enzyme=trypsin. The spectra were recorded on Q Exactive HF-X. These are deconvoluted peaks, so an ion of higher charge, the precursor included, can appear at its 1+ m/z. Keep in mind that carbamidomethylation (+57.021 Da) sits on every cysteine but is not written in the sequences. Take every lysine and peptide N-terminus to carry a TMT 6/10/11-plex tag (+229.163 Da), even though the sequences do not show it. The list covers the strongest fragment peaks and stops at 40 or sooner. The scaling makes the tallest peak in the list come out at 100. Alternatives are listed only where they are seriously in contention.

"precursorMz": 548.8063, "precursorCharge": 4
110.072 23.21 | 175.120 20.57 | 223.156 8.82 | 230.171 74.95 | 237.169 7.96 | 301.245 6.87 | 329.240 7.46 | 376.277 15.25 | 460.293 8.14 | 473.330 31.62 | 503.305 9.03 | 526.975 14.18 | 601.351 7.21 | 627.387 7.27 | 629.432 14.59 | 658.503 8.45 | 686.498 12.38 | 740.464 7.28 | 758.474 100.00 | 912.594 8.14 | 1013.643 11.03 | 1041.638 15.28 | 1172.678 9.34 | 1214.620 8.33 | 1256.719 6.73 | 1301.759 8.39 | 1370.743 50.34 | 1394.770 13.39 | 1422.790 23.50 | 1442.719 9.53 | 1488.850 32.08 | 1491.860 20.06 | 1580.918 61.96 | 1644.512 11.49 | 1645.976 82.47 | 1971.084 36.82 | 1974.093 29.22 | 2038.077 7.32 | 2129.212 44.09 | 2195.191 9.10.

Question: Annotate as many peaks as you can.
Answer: 376.277 y1 | 473.330 y2 | 237.169 y2++ | 629.432 y3 | 758.474 y4 | 329.240 b1 | 686.498 b2 | 912.594 b4 | 1041.638 b5 | 1172.678 b6 | 740.464 y4-H2O | 1442.719 y10-CH4SO | 1370.743 b8-CH4SO | 301.245 a1 | 658.503 a2 | 1013.643 a5 | 230.171 whole tag

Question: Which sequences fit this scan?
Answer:
1. VKPEEMM(ox)DERPK (confidence 90%)
2. VKPEEM(ox)MDERPK (confidence 10%)

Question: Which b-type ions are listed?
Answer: b1, b2, b4, b5 and b6.

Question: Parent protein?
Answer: Apoptotic chromatin condensation inducer in the nucleus (ACIN1, Q9UKV3), residues 314 to 325.